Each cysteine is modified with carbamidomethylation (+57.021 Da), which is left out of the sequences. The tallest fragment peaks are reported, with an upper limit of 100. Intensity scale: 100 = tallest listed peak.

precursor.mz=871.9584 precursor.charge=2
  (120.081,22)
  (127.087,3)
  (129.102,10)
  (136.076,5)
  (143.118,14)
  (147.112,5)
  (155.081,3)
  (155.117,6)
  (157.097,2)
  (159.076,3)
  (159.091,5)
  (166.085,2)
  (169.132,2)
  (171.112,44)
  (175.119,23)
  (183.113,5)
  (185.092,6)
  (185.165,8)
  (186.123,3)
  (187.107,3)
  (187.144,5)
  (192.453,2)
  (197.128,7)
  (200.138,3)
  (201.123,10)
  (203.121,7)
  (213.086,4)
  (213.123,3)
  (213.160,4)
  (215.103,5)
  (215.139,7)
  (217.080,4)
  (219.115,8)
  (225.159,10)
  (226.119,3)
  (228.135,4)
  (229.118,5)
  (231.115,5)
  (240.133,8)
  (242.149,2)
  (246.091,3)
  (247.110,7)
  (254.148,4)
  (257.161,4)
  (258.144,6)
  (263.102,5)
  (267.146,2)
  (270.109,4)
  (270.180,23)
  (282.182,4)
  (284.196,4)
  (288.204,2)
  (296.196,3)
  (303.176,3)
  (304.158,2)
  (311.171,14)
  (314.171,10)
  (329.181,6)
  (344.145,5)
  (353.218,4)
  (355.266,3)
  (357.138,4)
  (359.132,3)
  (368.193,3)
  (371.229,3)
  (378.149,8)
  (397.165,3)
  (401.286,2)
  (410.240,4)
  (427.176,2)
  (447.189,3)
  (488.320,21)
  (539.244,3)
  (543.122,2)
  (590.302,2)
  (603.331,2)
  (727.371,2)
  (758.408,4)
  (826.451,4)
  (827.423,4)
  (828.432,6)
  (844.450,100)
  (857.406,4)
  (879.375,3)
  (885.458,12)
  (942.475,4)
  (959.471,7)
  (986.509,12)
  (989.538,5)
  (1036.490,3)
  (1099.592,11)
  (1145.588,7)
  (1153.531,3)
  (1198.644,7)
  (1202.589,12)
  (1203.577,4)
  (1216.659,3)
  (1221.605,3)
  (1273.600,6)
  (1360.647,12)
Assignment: VAVISAGWDPGSDSIIR [0.99]
Modifications: none
Calculated mass: 1741.8999 Da
Intensity explained: 43%
Backbone bonds with an ion: 11 of 16
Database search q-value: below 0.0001
Species: Proteus mirabilis
Neutral mass: 1741.902 Da
Order not shown by the fragments: V1-A2, G7-W8, P10-D13
Fragment annotation: 175.119 = y1 +R, 288.204 = y2 +I, 401.286 = y3 +I, 488.320 = y4 +S, 844.450 = y8, 959.471 = y9 +D, 1202.589 = y11 +GW, 1273.600 = y12 +A, 1360.647 = y13 +S, 171.112 = b2 +VA, 270.180 = b3 +V, 826.451 = y8-H2O, 827.423 = y8-NH3, 143.118 = a2, 270.109 = int DPG, 284.196 = int AVI, 329.181 = int ISAG, 357.138 = int DPGS, 359.132 = int GWD, 371.229 = int AVIS, 159.091 = imm. W
Probable co-eluting peptide: LTTTEVLTGPQWLER, 2+, precursor 872.46. Ions: 215.139 = b2, 304.158 = y2, 828.432 = y6, 885.458 = y7, 986.509 = y8, 1099.592 = y9

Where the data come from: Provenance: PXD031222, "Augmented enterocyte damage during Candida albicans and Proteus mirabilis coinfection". Organisms in this study: Candida albicans and Proteus mirabilis HI4320. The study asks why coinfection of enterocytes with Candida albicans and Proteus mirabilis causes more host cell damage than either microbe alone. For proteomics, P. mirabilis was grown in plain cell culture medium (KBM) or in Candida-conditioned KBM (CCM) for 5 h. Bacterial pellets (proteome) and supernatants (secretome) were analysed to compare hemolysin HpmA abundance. Conditions of this sample: strain: HI4320; medium: KBM cell culture medium; treatment: none (unconditioned medium); time: 5 h. Digestion was done with trypsin. Instrument | Q Exactive HF.